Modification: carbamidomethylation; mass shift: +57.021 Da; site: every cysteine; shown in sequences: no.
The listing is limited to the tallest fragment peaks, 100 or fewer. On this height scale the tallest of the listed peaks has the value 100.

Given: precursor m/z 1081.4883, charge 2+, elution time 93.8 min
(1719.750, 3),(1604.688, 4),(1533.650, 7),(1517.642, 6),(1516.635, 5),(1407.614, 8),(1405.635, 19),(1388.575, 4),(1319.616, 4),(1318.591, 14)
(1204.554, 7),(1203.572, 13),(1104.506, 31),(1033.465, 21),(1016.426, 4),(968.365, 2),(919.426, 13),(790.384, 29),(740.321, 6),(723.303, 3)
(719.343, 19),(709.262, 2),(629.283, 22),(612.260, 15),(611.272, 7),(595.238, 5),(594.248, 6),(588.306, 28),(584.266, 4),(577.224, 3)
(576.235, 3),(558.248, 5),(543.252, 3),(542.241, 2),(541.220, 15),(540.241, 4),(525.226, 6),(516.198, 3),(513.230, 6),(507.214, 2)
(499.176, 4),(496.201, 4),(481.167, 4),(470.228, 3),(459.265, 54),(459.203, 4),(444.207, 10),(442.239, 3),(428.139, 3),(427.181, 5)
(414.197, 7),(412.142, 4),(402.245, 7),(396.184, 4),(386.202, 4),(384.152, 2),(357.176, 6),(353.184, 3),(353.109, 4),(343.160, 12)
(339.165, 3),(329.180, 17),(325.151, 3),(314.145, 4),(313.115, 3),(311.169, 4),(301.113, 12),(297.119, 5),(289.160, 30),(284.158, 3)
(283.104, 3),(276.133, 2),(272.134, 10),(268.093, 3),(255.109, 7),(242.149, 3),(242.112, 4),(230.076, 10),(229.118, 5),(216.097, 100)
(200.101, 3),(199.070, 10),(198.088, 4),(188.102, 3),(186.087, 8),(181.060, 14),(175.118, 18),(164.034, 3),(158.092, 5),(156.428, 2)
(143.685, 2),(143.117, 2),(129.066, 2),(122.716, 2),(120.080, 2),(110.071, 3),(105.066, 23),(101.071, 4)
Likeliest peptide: SQLDNAQSDVANEAMEGINR (confident, 99%)
Modified residues: none
Molecular formula: C85H140N28O36S
Calculated mass: 2160.9706 Da
Mass error: -3.9 ppm
Intensity explained: 72%
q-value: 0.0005
Fragment annotation: 101.071 -> imm(Q); 158.092 -> y1-17; 175.118 -> y1; 186.087 -> NA internal; 188.102 -> a2; 198.088 -> b2-18; 199.070 -> b2-17; 200.101 -> AQ internal; 216.097 -> b2; 229.118 -> LD internal; 230.076 -> DN internal; 242.149 -> QL internal; 272.134 -> y2-17; 289.160 -> y2; 301.113 -> DNA internal; 311.169 -> b3-18; 314.145 -> NAQ internal; 329.180 -> b3; 343.160 -> LDN internal; 357.176 -> QLD internal; 402.245 -> y3; 414.197 -> LDNA internal; 427.181 -> b4-17; 442.239 -> y4-17; 444.207 -> b4; 459.265 -> y4; 540.241 -> b5-18; 541.220 -> b5-17; 558.248 -> b5; 588.306 -> y5; 611.272 -> b6-18; 612.260 -> b6-17; 629.283 -> b6; 719.343 -> y6; 740.321 -> b7-17; 790.384 -> y7; 919.426 -> y8; 1033.465 -> y9; 1104.506 -> y10; 1203.572 -> y11; 1318.591 -> y12; 1405.635 -> y13

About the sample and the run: Proteolysis was carried out with trypsin. Data were collected with HCD fragmentation on Q Exactive.